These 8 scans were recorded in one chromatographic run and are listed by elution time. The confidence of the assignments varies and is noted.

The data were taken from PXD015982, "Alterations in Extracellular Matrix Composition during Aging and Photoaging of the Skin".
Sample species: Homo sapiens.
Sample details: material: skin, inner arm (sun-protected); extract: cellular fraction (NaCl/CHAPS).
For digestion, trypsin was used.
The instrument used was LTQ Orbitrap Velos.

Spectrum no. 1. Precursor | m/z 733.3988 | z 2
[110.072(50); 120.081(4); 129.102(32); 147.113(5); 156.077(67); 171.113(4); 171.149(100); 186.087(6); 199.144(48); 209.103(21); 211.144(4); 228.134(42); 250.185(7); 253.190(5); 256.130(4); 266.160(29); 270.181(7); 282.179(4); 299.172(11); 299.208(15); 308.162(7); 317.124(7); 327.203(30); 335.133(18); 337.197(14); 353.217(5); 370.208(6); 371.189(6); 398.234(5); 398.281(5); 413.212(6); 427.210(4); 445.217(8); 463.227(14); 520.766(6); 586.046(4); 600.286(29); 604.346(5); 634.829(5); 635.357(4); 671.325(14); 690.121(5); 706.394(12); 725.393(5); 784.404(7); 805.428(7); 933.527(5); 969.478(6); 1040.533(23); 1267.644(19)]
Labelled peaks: 335.133 y2, 463.227 y3, 600.286 y4, 671.325 y5, 784.404 y6, 969.478 y8, 1040.533 y9, 520.766 y9^2+, 1267.644 y12, 199.144 b2, 270.181 b3, 327.203 b4, 317.124 y2-H2O, 445.217 y3-H2O, 171.149 a2, 299.208 a4, 171.113 internal VA, 186.087 internal AN, 209.103 internal AH, 228.134 internal VAG, 266.160 internal HK, 299.172 internal NAL, 337.197 internal AHK, 370.208 internal ANAL, 110.072 H immonium
Peptide candidates:
1. VVAGVANALAHKYH[Oxidation] - speculative

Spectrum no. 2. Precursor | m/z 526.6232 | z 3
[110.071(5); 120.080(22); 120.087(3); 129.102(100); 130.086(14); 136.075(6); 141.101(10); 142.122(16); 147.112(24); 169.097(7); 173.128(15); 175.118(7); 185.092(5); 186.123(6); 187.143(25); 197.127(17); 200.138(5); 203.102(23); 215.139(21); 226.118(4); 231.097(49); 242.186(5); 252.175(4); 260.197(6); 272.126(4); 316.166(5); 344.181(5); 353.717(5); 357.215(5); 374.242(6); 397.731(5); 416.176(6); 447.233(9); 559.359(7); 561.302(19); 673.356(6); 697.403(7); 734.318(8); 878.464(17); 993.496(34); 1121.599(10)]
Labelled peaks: 147.112 y1, 260.197 y2, 374.242 y3, 559.359 y4, 353.717 y5^2+, 878.464 y7, 993.496 y8, 1121.599 y9, 561.302 y9^2+, 215.139 b2, 344.181 b3, 129.102 y1-H2O, 130.086 y1-NH3, 242.186 y2-H2O, 357.215 y3-NH3, 673.356 y11-H2O^2+, 197.127 b2-H2O, 187.143 a2, 203.102 internal TE-CO, 231.097 internal TE, 416.176 internal KDGD, 447.233 internal FK[Carbamidomethyl]N, 120.080 F immonium
Peptide candidates:
1. ITEIKDGDFK[Carbamidomethyl]NLK - good

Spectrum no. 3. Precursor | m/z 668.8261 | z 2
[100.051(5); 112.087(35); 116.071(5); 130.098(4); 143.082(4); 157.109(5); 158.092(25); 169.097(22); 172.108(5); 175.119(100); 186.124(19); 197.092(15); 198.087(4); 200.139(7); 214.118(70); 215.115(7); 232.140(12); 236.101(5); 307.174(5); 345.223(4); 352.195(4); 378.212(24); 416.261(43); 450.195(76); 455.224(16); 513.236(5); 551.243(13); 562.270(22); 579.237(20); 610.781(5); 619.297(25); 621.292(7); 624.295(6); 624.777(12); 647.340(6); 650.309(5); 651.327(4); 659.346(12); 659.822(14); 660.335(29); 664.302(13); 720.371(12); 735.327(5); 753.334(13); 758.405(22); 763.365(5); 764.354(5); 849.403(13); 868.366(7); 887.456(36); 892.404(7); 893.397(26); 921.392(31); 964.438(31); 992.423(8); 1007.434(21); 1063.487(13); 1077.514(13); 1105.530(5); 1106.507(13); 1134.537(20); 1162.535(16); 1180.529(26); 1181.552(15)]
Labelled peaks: 175.119 y1, 232.140 y2, 345.223 y3, 416.261 y4, 659.346 y7, 887.456 y9, 562.270 y11^2+, 619.297 y12^2+, 214.118 b2, 450.195 b4, 579.237 b5, 735.327 b7, 921.392 b9, 992.423 b10, 1162.535 b12, 157.109 y1-H2O, 158.092 y1-NH3, 215.115 y2-NH3, 1007.434 y10-NH3, 1106.507 y11-NH3, 610.781 y12-NH3^2+, 197.092 b2-NH3, 186.124 a2, 551.243 a5, 893.397 a9, 964.438 a10, 1134.537 a12, 659.822 prec-H2O^2+, 112.087 R-NH3 immonium
Peptide candidates:
1. VNVDEVGGEALGR and a sodium ion in place of a proton (+21.982 Da), position not fixed by the fragments - good

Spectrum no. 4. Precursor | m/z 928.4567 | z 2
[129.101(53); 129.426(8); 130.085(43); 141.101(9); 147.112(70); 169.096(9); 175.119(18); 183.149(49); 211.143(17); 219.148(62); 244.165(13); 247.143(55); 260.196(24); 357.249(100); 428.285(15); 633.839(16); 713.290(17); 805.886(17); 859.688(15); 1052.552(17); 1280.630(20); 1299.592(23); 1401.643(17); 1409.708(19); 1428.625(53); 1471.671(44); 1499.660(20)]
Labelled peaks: 147.112 y1, 260.196 y2, 357.249 y3, 428.285 y4, 1280.630 y12, 247.143 b2, 713.290 b7, 1299.592 b13, 1428.625 b14, 1499.660 b15, 129.101 y1-H2O, 130.085 y1-NH3, 219.148 a2, 1471.671 a15, 141.101 internal AP-CO, 169.096 internal AP, 183.149 internal PL-CO, 211.143 internal PL
Peptide candidates:
1. VFSNGADLSGVTEEAPLK, carrying a sodium ion in place of a proton (+21.982 Da) at an undetermined site - tentative

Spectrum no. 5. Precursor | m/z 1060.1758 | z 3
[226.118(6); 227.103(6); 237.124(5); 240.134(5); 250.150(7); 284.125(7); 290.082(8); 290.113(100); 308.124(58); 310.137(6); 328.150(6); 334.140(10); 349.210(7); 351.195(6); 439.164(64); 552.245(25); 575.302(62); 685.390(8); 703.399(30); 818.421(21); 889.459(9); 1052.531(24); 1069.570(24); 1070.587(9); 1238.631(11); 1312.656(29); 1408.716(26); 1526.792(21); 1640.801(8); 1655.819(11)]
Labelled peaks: 349.210 y3, 575.302 y5, 703.399 y6, 818.421 y7, 889.459 y8, 1052.531 y9, 1238.631 y11, 1408.716 y13, 308.124 b2, 439.164 b3, 552.245 b4, 685.390 y6-H2O, 290.113 b2-H2O, 227.103 internal PE, 310.137 internal PET-H2O, 328.150 internal PET, 334.140 internal AFD
Peptide candidates:
1. [Carbamyl]-TYMLAFDVNDEKNWGLSVYADKPETTK - tentative

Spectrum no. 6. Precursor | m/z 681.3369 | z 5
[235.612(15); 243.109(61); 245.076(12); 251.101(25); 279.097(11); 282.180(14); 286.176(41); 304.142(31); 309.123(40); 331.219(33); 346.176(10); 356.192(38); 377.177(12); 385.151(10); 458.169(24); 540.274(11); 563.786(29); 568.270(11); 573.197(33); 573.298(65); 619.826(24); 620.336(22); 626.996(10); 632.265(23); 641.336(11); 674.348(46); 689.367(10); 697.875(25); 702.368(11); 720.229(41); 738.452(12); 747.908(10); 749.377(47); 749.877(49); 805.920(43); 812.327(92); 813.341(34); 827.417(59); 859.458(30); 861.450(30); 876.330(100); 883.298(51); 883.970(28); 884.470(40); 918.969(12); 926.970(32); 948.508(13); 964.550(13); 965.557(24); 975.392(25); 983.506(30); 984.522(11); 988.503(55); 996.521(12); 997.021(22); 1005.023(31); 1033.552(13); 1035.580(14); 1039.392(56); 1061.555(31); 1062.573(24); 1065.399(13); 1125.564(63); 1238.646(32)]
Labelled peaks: 377.177 y3, 573.298 y5, 674.348 y6, 859.458 y7, 988.503 y8, 1125.564 y9, 1238.646 y10, 619.826 y10^2+, 749.377 y12^2+, 805.920 y13^2+, 926.970 y15^2+, 983.506 y16^2+, 304.142 b2, 632.265 b5, 876.330 b7, 1039.392 b8, 975.392 b8-CH4SO, 286.176 internal SVV, 356.192 internal LNQ, 458.169 internal PC[Carbamidomethyl]AE, 573.197 internal PC[Carbamidomethyl]AED, 749.877 y12^2+ M+1
Peptide candidates:
1. RM[Oxidation]PC[Carbamidomethyl]AEDYLSVVLNQLC[Carbamidomethyl]VLHEK[Carbamidomethyl]TPVSDR - fair
2. RMP[Oxidation]C[Carbamidomethyl]AEDYLSVVLNQLC[Carbamidomethyl]VLHEK[Carbamidomethyl]TPVSDR - speculative

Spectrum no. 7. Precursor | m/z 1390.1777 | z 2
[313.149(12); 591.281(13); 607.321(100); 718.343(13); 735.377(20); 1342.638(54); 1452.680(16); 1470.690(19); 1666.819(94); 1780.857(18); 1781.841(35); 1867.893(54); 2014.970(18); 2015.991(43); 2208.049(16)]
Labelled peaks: 607.321 y5, 735.377 y6, 1342.638 y10, 1470.690 y11, 1666.819 y13, 1780.857 y14, 1867.893 y15, 2014.970 y16, 718.343 y6-NH3, 1452.680 y11-H2O, 313.149 internal QPS
Peptide candidates:
1. ASYSGVSLFSNPVQYW[Oxidation]EIQPSTFR - speculative

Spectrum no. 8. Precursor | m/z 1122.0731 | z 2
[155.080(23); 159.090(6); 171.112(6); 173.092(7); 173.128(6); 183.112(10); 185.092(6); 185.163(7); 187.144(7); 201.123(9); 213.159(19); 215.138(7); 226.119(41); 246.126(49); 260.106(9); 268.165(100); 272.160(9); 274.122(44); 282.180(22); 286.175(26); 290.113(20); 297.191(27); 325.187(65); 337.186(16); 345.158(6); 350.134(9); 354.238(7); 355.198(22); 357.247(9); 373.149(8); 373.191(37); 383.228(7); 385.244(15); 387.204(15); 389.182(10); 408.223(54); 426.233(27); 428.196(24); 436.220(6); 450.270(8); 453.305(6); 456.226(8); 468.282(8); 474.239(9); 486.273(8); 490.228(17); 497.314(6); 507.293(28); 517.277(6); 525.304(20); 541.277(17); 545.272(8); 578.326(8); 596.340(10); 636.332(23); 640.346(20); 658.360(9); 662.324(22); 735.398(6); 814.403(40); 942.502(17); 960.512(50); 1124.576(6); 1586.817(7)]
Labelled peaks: 436.220 y3, 636.332 y5, 735.398 y6, 960.512 y9, 173.092 b2, 286.175 b3, 385.244 b4, 545.272 b5, 658.360 b6, 517.277 y4-H2O, 942.502 y9-H2O, 155.080 b2-H2O, 268.165 b3-H2O, 640.346 b6-H2O, 357.247 a4, 226.119 internal PGA, 272.160 internal AVT, 325.187 internal PGAV, 350.134 internal SDF, 373.191 internal LVC[Carbamidomethyl], 387.204 internal C[Carbamidomethyl]LI, 389.182 internal VAW[Dioxidation], 426.233 internal PGAVT, 474.239 internal TLVC[Carbamidomethyl], 486.273 internal LVC[Carbamidomethyl]L, 490.228 internal TVAW[Dioxidation], 525.304 internal PGAVTV, 159.090 W immonium
Peptide candidates:
1. ATLVC[Carbamidomethyl]LISDFYPGAVTVAW[Dioxidation]K - speculative